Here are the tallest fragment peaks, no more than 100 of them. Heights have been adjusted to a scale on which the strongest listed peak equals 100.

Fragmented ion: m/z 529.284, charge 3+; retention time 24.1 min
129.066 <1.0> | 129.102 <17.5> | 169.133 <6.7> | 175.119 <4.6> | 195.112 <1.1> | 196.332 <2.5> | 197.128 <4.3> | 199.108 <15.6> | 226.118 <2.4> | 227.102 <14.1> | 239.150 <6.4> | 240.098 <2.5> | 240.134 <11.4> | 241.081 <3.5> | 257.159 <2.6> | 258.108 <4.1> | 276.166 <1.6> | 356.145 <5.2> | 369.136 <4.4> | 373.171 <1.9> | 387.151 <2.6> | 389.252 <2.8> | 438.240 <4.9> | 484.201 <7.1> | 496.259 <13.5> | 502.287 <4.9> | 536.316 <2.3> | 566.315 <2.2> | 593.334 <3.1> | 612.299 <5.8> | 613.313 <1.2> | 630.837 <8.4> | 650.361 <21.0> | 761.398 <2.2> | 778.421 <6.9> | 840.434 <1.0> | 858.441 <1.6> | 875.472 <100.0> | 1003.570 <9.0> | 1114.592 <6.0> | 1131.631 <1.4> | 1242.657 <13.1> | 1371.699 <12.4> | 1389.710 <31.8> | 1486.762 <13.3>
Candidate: VPEEQKPQGGFLTR
Confidence in the match: 99%
Calculated mass: 1584.8260 Da; Matched intensity: 87%; Bonds covered: 13 of 13; Order taken from the database: none
Annotated peaks: [(175.119, "y1"), (276.166, "y2"), (389.252, "y3"), (536.316, "y4"), (593.334, "y5"), (650.361, "y6"), (778.421, "y7"), (875.472, "y8"), (438.240, "y8^2+"), (1003.570, "y9"), (502.287, "y9^2+"), (1131.631, "y10"), (566.315, "y10^2+"), (630.837, "y11^2+"), (1389.710, "y12"), (1486.762, "y13"), (496.259, "y13^3+"), (197.128, "b2"), (761.398, "y7-NH3"), (858.441, "y8-NH3"), (1114.592, "y10-NH3"), (1242.657, "y11-H2O"), (1371.699, "y12-H2O"), (169.133, "a2"), (199.108, "internal PE-CO"), (226.118, "internal PQ"), (227.102, "internal PE"), (240.098, "internal EQ-H2O"), (257.159, "internal QK"), (258.108, "internal EQ"), (356.145, "internal PEE"), (387.151, "internal EEQ"), (484.201, "internal PEEQ"), (612.299, "internal PEEQK")]

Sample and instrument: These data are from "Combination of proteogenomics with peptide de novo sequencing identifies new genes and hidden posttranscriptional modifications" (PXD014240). The specimen is from Sordaria macrospora. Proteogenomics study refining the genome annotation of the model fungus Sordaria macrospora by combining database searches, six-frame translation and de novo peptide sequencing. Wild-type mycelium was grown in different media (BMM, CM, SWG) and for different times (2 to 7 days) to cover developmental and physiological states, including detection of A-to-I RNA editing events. Sample details: strain: R19027 (wild type); genotype: wild type; genome: PRJNA391581; material: mycelium; time: 7 days; medium: BMM liquid medium; method: trypsin digestion, pH 8. Protein digestion was performed with trypsin.